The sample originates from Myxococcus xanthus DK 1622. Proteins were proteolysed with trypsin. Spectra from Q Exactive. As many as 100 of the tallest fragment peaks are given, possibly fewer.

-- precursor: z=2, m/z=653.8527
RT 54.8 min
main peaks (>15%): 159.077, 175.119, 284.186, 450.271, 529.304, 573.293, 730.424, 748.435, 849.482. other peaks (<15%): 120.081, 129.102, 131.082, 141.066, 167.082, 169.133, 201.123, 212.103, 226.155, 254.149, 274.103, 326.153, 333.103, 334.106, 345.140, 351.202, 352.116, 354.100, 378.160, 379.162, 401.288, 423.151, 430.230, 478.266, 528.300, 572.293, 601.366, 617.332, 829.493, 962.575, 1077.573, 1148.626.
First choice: ASADLTFAELIR - confident
PTMs: none
Elemental formula: C58H95N15O19
Backbone bonds with an ion: 7 of 11
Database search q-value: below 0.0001
Measured neutral mass: 1305.691 Da
Identified fragments:
y7 849.482
y6-H2O 730.424
y6 748.435
b2 159.077
y1 175.119
b4 345.140
y5 601.366
y8 962.575
b3-H2O 212.103
y10 1148.626
SAD internal 274.103
a2 131.082
imm F 120.081
y3 401.288
b2-H2O 141.066